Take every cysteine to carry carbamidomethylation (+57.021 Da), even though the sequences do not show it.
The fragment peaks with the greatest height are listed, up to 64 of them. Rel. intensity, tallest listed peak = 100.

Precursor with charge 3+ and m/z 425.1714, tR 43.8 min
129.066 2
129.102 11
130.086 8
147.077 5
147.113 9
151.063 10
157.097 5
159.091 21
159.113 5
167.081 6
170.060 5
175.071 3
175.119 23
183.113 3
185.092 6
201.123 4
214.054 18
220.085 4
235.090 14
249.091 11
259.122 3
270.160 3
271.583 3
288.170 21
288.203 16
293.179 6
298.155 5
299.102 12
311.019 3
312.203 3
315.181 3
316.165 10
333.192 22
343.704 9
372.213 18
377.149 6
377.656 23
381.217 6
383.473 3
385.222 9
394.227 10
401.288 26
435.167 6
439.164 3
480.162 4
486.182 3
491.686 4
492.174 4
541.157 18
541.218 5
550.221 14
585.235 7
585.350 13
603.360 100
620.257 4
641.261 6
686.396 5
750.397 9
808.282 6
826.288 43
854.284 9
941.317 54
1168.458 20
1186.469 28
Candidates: {"SSVNDIGDDWK with a calcium ion in place of two protons (+37.947 Da) (unlocalised)": "90%"}
Protein: Avidin (AVD, P02701)
Fragment annotation: {"129.102": "y1-H2O", "130.086": "y1-NH3", "147.077": "a2", "147.113": "y1", "159.091": "immonium W", "175.071": "b2", "315.181": "y2-H2O", "316.165": "y2-NH3", "333.192": "y2", "491.686": "y8-H2O 2+", "492.174": "y8-NH3 2+", "541.157": "b5", "541.218": "y9-H2O 2+", "550.221": "y9 2+", "808.282": "b8-H2O", "826.288": "b8", "941.317": "b9", "1168.458": "y10-H2O", "1186.469": "y10"}

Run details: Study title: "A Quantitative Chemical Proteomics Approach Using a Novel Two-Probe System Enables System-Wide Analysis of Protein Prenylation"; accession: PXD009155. The study covers Homo sapiens and Mus musculus. The protein sample was treated with trypsin for digestion. Instrument used: Q Exactive.